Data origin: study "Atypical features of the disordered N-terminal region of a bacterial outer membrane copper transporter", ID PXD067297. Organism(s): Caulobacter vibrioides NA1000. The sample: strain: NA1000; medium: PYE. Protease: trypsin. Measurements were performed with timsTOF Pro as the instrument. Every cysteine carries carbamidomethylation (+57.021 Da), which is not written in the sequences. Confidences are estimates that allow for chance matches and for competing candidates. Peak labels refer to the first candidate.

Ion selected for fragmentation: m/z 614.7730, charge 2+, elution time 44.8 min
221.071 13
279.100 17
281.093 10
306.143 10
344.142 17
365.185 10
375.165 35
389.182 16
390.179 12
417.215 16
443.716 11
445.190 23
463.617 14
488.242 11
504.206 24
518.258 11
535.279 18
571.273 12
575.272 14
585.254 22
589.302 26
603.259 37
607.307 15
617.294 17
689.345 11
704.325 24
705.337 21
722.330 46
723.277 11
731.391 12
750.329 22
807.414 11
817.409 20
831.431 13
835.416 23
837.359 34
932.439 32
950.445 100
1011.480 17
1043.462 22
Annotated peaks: y(2)+ +ME (279.100) | y(6)+ (723.277) | b(6)+ (607.307) | b(7)+ +D (722.330) | b(8)+ +L (835.416) | b(9)+ +D (950.445) | b(4)-H2O+ (417.215) | b(5)-H2O+ (488.242) | b(6)-H2O+ (589.302) | b(7)-H2O+ (704.325) | b(8)-H2O+ (817.409) | b(9)-H2O+ (932.439) | FSA internal (306.143) | DLD internal (344.142) | TDLD internal (445.190)
Candidate peptides:
- LSFSATDLDME [99%]
Modifications: none
Theoretical neutral mass: 1227.5329 Da
Precursor mass error: -1.2 ppm
Explained intensity: 47%
Cleavages seen: 5 of 10
Organism: Caulobacter vibrioides
Order not fixed by the main ion series: L1-A5, M10-E11